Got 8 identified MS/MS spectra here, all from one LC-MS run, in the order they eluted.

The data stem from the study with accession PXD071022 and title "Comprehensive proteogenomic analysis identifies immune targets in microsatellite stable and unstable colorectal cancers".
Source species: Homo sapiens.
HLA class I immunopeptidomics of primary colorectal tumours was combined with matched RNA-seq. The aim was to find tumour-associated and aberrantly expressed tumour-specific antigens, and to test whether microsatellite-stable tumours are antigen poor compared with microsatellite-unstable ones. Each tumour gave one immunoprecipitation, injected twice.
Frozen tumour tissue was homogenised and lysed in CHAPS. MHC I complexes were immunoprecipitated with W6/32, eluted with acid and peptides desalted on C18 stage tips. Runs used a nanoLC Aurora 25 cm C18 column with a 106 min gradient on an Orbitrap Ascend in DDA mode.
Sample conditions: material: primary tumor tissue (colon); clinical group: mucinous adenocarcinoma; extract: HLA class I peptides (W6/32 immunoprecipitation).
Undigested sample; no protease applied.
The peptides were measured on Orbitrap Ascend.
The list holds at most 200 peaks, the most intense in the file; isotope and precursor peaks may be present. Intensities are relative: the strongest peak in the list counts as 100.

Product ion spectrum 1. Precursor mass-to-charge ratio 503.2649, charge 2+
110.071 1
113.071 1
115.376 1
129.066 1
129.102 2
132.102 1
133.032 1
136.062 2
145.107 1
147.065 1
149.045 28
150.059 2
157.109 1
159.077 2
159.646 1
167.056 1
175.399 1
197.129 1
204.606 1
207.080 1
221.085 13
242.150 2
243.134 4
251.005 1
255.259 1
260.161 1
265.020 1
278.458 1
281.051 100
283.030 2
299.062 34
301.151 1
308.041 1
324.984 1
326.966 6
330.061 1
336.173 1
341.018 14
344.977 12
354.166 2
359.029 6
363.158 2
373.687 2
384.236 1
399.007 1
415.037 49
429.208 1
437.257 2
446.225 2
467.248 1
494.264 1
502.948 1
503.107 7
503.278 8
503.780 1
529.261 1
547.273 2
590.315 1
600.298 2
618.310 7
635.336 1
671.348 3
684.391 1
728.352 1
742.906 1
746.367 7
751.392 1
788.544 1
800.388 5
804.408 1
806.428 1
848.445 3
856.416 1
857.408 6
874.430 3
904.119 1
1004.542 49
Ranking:
#1 KSTETAQQL, probability 0.90
Modified residues: none; Mass error: +1.4 ppm; Matched intensity: 11%; Bond coverage: 5 of 8; Protein: Negative elongation factor A (NELFA, Q9H3P2); Protein positions: 181-189; Observed mass: 1004.515 Da
Annotation: 132.102 -> y1 | 242.150 -> y2-H2O | 243.134 -> y2-NH3 | 260.161 -> y2 | 373.687 -> b7²⁺ | 429.208 -> b8-NH3²⁺ | 446.225 -> b4 | 494.264 -> precursor-H2O²⁺ | 529.261 -> b5-H2O | 547.273 -> b5 | 590.315 -> a6 | 600.298 -> b6-H2O | 618.310 -> b6 | 728.352 -> b7-H2O | 746.367 -> b7 | 856.416 -> b8-H2O | 857.408 -> b8-NH3 | 874.430 -> b8

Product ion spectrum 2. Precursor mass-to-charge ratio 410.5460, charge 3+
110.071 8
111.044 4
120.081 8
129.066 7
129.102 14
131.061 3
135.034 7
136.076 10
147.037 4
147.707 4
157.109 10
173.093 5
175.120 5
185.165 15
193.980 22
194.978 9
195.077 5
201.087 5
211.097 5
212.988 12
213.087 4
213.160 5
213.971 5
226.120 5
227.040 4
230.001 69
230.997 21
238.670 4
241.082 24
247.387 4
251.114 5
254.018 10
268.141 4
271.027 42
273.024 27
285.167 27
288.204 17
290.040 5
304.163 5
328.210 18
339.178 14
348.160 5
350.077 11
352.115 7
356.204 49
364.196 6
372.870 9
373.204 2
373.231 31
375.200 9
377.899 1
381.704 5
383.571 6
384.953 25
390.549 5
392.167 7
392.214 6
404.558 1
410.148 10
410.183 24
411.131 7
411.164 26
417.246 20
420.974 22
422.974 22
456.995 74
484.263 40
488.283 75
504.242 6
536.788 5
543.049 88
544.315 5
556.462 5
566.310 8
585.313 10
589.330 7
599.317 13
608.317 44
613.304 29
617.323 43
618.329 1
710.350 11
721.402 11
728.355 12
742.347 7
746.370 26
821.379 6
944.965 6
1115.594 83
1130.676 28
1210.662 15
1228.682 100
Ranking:
#1 RQAQEEAERL, probability 0.99
Modified residues: none; Mass error: +0.1 ppm; Matched intensity: 26%; Bond coverage: 7 of 9; Protein: Plectin (PLEC, Q15149); Protein positions: 1627-1636; Observed mass: 1228.616 Da
Annotation: 268.141 -> b2-NH3 | 285.167 -> b2 | 288.204 -> y2 | 328.210 -> a3 | 339.178 -> b3-NH3 | 356.204 -> b3 | 417.246 -> y3 | 484.263 -> b4 | 488.283 -> y4 | 585.313 -> a5 | 599.317 -> y5-H2O | 613.304 -> b5 | 617.323 -> y5 | 618.329 -> y5 iso1 | 728.355 -> y6-H2O | 742.347 -> b6 | 746.370 -> y6

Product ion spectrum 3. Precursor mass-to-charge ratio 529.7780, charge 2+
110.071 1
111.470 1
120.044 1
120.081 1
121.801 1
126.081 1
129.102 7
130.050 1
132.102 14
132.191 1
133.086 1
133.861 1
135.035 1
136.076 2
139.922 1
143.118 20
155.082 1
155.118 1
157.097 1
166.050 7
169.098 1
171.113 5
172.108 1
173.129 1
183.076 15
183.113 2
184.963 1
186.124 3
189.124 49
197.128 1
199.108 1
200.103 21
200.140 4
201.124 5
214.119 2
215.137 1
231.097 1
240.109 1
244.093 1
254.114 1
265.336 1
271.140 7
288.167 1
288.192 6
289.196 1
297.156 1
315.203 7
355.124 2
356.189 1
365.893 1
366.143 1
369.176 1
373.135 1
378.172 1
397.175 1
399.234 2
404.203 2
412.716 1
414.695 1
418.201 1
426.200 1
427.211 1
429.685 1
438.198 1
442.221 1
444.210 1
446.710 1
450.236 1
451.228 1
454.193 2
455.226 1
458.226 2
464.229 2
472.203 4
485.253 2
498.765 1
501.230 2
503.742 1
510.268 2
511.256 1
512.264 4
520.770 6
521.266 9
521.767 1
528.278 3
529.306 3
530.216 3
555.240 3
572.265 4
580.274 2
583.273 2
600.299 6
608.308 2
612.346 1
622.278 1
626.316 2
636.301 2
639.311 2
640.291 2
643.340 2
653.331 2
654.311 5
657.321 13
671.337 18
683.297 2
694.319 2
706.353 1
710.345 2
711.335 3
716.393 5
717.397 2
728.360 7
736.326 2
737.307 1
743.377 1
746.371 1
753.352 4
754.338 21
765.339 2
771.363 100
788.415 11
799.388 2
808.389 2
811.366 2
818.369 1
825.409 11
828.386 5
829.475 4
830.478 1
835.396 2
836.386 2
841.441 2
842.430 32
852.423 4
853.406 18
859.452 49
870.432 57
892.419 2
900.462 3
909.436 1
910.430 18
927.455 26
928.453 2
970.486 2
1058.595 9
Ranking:
#1 AQAKEENVGL, probability 0.99
Modified residues: none; Mass error: +1.0 ppm; Matched intensity: 70%; Bond coverage: 7 of 9; Protein: Tropomyosin alpha-4 chain (TPM4, P67936); Protein positions: 225-234; Observed mass: 1057.541 Da
Annotation: 129.102 -> internal VG-CO | 132.102 -> y1 | 157.097 -> internal VG | 171.113 -> y2-H2O | 172.108 -> a2 | 183.076 -> b2-NH3 | 186.124 -> internal NV-CO | 189.124 -> y2 | 200.103 -> b2 | 200.140 -> internal AK | 214.119 -> internal NV | 244.093 -> internal EN | 254.114 -> b3-NH3 | 271.140 -> b3 | 288.192 -> y3 | 289.196 -> y3 iso1 | 355.124 -> internal EEN-H2O | 373.135 -> internal EEN | 399.234 -> b4 | 427.211 -> b8-NH3²⁺ | 455.226 -> b9-H2O²⁺ | 458.226 -> internal AKEE | 464.229 -> b9²⁺ | 472.203 -> internal EENV | 485.253 -> y9-H2O²⁺ | 501.230 -> internal KEEN | 510.268 -> b5-H2O | 511.256 -> b5-NH3 | 520.770 -> precursor-H2O²⁺ | 521.266 -> precursor-NH3²⁺ | 521.767 -> precursor-NH3²⁺ iso1 | 639.311 -> b6-H2O | 640.291 -> b6-NH3 | 657.321 -> b6 | 753.352 -> b7-H2O | 754.338 -> b7-NH3 | 771.363 -> b7 | 788.415 -> y7 | 841.441 -> y8-H2O | 842.430 -> y8-NH3 | 852.423 -> b8-H2O | 853.406 -> b8-NH3 | 859.452 -> y8 | 870.432 -> b8 | 909.436 -> b9-H2O | 910.430 -> b9-NH3 | 927.455 -> b9 | 928.453 -> b9 iso1 | 970.486 -> y9-NH3

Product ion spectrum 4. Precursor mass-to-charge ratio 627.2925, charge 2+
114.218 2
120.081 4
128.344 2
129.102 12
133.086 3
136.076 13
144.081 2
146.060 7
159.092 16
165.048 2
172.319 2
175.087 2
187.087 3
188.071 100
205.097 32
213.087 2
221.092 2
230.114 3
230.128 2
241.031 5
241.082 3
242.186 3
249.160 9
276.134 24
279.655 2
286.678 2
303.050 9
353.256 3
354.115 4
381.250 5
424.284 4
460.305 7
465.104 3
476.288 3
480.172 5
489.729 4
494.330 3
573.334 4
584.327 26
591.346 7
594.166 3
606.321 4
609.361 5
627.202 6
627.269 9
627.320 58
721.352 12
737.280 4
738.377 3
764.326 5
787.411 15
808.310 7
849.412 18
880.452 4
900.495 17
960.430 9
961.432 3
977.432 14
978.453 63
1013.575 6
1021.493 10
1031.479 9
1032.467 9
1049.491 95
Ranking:
#1 KLYGSGDQEAW, probability 0.99
Modified residues: none; Mass error: -1.6 ppm; Matched intensity: 43%; Bond coverage: 6 of 10; Protein: Cytosol aminopeptidase (LAP3, P28838); Protein positions: 176-186; Observed mass: 1252.570 Da
Annotation: 136.076 -> immonium Y | 159.092 -> immonium W | 187.087 -> y1-H2O | 205.097 -> y1 | 221.092 -> internal YG | 242.186 -> b2 | 276.134 -> y2 | 489.729 -> b9²⁺ | 606.321 -> b6 | 721.352 -> b7 | 849.412 -> b8 | 978.453 -> b9 | 1021.493 -> a10 | 1031.479 -> b10-H2O | 1032.467 -> b10-NH3 | 1049.491 -> b10

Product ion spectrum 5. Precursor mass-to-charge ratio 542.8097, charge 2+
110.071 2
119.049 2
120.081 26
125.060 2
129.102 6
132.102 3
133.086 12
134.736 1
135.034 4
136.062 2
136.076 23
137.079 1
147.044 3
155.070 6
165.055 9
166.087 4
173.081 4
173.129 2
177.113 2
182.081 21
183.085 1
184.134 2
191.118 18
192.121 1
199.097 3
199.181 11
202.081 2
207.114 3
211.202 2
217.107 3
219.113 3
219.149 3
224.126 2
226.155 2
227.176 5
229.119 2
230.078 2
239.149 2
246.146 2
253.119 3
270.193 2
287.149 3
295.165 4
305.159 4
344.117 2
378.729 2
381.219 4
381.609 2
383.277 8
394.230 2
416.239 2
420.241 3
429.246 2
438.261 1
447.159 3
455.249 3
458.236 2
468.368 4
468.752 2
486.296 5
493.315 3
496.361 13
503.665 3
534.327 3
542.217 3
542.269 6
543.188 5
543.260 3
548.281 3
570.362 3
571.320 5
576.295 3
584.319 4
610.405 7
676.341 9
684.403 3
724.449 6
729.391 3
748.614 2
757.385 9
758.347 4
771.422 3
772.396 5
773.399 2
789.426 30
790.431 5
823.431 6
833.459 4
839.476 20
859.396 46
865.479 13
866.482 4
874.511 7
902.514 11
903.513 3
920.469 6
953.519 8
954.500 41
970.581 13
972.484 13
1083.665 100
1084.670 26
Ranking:
#1 RLLLNNDNL, probability 0.90
Modified residues: none; Mass error: +1.1 ppm; Matched intensity: 11%; Bond coverage: 7 of 8; Observed mass: 1083.605 Da
Annotation: 132.102 -> y1 | 229.119 -> y2-NH3 | 246.146 -> y2 | 270.193 -> b2 | 383.277 -> b3 | 420.241 -> b7²⁺ | 468.368 -> a4 | 468.752 -> b8-NH3²⁺ | 496.361 -> b4 | 610.405 -> b5 | 724.449 -> b6 | 839.476 -> b7 | 953.519 -> b8

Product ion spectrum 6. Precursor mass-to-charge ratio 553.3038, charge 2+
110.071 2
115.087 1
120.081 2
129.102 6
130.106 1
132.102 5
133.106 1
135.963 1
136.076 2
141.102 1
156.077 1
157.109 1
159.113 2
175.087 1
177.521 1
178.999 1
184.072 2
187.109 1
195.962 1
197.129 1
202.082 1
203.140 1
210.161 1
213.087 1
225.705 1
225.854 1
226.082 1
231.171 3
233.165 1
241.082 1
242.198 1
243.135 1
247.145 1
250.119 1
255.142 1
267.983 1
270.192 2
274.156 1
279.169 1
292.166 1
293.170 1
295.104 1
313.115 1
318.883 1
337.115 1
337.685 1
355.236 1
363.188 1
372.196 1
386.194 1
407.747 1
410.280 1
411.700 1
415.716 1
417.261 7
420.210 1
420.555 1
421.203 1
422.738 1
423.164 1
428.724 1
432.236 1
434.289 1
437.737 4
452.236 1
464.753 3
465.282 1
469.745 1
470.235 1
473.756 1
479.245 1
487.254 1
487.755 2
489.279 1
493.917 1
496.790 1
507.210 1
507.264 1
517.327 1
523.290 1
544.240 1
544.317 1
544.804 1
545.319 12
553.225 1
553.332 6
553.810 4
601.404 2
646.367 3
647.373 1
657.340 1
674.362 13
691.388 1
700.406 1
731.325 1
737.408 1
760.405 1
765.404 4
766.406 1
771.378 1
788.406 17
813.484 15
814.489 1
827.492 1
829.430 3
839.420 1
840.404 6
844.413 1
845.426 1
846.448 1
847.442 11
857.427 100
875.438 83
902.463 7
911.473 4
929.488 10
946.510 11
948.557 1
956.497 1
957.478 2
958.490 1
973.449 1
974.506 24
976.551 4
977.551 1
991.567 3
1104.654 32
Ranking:
#1 RLFQENSVL, probability 0.99
Modified residues: none; Mass error: +0.3 ppm; Matched intensity: 65%; Bond coverage: 7 of 8; Protein: Renin receptor (ATP6AP2, O75787); Protein positions: 157-165; Observed mass: 1104.593 Da
Annotation: 120.081 -> immonium F | 132.102 -> y1 | 133.106 -> y1 iso1 | 159.113 -> internal SV-CO | 184.072 -> internal NS-H2O | 187.109 -> internal SV | 202.082 -> internal NS | 231.171 -> y2 | 242.198 -> a2 | 270.192 -> b2 | 337.685 -> b5²⁺ | 386.194 -> b6-NH3²⁺ | 417.261 -> b3 | 479.245 -> b8-NH3²⁺ | 487.755 -> b8²⁺ | 517.327 -> a4 | 545.319 -> b4 | 646.367 -> a5 | 647.373 -> a5 iso1 | 657.340 -> b5-NH3 | 674.362 -> b5 | 760.405 -> a6 | 771.378 -> b6-NH3 | 788.406 -> b6 | 847.442 -> a7 | 857.427 -> b7-H2O | 875.438 -> b7 | 946.510 -> a8 | 956.497 -> b8-H2O | 957.478 -> b8-NH3 | 974.506 -> b8

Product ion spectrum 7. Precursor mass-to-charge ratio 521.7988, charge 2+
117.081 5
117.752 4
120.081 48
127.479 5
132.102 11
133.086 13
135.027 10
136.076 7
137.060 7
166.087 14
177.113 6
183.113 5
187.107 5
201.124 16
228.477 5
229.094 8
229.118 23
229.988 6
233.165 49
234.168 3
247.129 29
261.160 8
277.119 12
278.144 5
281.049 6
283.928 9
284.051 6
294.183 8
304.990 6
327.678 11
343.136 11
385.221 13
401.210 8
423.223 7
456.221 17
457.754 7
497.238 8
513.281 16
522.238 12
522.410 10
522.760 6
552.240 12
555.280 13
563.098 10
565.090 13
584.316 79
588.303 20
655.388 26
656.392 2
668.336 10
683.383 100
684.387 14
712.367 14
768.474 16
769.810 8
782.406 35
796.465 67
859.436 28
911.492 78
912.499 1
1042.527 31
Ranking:
#1 RLDQAVLDL, probability 0.99
Modified residues: none; Mass error: +1.1 ppm; Matched intensity: 46%; Bond coverage: 6 of 8; Protein: Protein unc-45 homolog A (UNC45A, Q9H3U1); Protein positions: 107-115; Observed mass: 1041.583 Da
Annotation: 132.102 -> y1 | 229.118 -> y2-H2O | 247.129 -> y2 | 385.221 -> b3 | 513.281 -> b4 | 584.316 -> b5 | 655.388 -> a6 | 656.392 -> a6 iso1 | 683.383 -> b6 | 684.387 -> b6 iso1 | 768.474 -> a7 | 796.465 -> b7 | 911.492 -> b8 | 912.499 -> b8 iso1

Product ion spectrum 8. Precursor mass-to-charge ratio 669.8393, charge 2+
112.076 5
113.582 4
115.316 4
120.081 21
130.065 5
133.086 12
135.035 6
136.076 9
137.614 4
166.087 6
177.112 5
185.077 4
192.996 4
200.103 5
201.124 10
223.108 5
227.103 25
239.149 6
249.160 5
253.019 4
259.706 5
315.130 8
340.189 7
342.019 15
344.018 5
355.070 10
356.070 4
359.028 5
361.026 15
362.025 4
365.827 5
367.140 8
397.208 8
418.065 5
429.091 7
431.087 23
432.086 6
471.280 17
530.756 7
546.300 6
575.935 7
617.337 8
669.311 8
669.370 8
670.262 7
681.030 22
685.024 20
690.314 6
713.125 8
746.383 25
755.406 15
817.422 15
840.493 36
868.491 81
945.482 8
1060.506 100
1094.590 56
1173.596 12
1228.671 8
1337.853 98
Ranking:
#1 RLFEAEAQDLF, probability 0.99
Modified residues: none; Mass error: +1.9 ppm; Matched intensity: 25%; Bond coverage: 7 of 10; Protein: EH domain-containing protein 4 (EHD4, Q9H223); Protein positions: 272-282; Observed mass: 1337.664 Da
Annotation: 120.081 -> immonium F | 166.087 -> y1 | 315.130 -> internal AQD | 530.756 -> b9²⁺ | 546.300 -> b4 | 617.337 -> b5 | 746.383 -> b6 | 817.422 -> b7 | 945.482 -> b8 | 1060.506 -> b9 | 1173.596 -> b10